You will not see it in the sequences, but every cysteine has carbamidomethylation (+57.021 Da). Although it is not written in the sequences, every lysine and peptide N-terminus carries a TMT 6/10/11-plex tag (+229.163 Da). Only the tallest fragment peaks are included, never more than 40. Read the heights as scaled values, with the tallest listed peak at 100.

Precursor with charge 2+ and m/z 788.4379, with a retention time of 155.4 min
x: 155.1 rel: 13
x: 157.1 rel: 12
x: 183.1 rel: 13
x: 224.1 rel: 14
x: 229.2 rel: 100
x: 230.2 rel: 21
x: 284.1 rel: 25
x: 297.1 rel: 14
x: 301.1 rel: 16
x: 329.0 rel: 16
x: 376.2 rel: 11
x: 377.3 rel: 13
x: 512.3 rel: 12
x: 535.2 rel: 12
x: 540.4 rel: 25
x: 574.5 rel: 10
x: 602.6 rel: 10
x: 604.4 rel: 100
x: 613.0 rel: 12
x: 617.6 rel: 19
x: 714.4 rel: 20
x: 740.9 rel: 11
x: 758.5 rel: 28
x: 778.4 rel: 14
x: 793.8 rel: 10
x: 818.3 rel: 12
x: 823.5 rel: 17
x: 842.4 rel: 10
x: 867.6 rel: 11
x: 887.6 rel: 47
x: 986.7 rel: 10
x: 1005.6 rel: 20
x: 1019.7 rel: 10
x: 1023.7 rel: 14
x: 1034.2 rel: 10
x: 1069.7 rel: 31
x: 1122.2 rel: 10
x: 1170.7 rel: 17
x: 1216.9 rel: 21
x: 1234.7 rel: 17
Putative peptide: M(+15.99)NLPGEVTFLPL (99%)
Formula: C70[13C]4H119N14[15N]O20S; Monoisotopic mass: 1574.8581 Da; Precursor error: +2.0 ppm; Explained intensity: 43%; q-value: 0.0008; Precursor neutral mass: 1574.861 Da; Order taken from the database: N2-L3, P4-G5, T8-F9, P11-L12
Marked peaks:
x: 155.1 rel: 13 id: unknown
x: 157.1 rel: 12 id: unknown
x: 183.1 rel: 13 id: unknown
x: 224.1 rel: 14 id: unknown
x: 229.2 rel: 100 id: y2
x: 230.2 rel: 21 id: unknown
x: 284.1 rel: 25 id: unknown
x: 297.1 rel: 14 id: unknown
x: 301.1 rel: 16 id: unknown
x: 329.0 rel: 16 id: unknown
x: 376.2 rel: 11 id: unknown
x: 377.3 rel: 13 id: b1
x: 512.3 rel: 12 id: unknown
x: 535.2 rel: 12 id: unknown
x: 540.4 rel: 25 id: unknown
x: 574.5 rel: 10 id: unknown
x: 602.6 rel: 10 id: unknown
x: 604.4 rel: 100 id: b3
x: 613.0 rel: 12 id: unknown
x: 617.6 rel: 19 id: unknown
x: 714.4 rel: 20 id: unknown
x: 740.9 rel: 11 id: unknown
x: 758.5 rel: 28 id: b5
x: 778.4 rel: 14 id: unknown
x: 793.8 rel: 10 id: unknown
x: 818.3 rel: 12 id: unknown
x: 823.5 rel: 17 id: unknown
x: 842.4 rel: 10 id: unknown
x: 867.6 rel: 11 id: unknown
x: 887.6 rel: 47 id: b6
x: 986.7 rel: 10 id: b7
x: 1005.6 rel: 20 id: unknown
x: 1019.7 rel: 10 id: unknown
x: 1023.7 rel: 14 id: unknown
x: 1034.2 rel: 10 id: unknown
x: 1069.7 rel: 31 id: b8-H2O
x: 1122.2 rel: 10 id: unknown
x: 1170.7 rel: 17 id: unknown
x: 1216.9 rel: 21 id: unknown
x: 1234.7 rel: 17 id: b9

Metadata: The sample material stems from Homo sapiens. The digest was prepared with trypsin. Mass spectrometer Orbitrap Fusion, fragmentation HCD. Low-resolution MS/MS; allow 0.5 m/z on fragment masses.